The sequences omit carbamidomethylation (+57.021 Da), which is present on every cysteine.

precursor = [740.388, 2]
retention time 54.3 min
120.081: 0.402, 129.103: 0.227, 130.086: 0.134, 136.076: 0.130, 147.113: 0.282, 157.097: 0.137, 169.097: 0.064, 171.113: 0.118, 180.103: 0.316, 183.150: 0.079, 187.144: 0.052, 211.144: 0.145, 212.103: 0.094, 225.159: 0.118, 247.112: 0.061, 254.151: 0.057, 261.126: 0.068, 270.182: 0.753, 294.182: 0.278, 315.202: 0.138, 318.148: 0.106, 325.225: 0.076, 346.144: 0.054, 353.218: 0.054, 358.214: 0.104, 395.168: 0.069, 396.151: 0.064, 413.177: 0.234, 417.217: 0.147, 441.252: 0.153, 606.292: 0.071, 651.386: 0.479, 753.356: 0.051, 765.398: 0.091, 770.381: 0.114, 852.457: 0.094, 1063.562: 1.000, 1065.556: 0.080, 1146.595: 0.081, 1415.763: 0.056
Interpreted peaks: 120.081: imm. F | 129.103: a2 | 130.086: y1-NH3 | 147.113: y1 | 157.097: b2 | 171.113: GL internal | 183.150: PL-CO internal | 211.144: PL internal | 212.103: PN internal | 261.126: LM[Oxidation] internal | 270.182: b3 | 294.182: y2 | 318.148: GLM[Oxidation] internal | 353.218: b4-CH4SO | 358.214: PLF internal | 413.177: PNSN internal | 417.217: b4 | 441.252: y3 | 651.386: y5 | 852.457: y7 | 1063.562: y9 | 1146.595: y10-CH4SO
Top hit: VGLM[Oxidation]PNSNPLFFK
Confidence in the match: 99%
Alternatives: none
Modified residues: oxidation on M4
Elemental formula: C69H106N16O18S
Bond coverage: 8 of 12
Protein: Coenzyme A disulfide reductase (TPE_2679, S6A585)
Residues: 365-377
Measured neutral mass: 1478.761 Da

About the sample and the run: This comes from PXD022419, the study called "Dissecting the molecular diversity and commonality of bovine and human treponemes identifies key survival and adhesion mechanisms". Conditions of this sample: organism: Treponema pedis; material: cell pellet. Proteins were cut into peptides with trypsin. The peptides were measured on Q Exactive.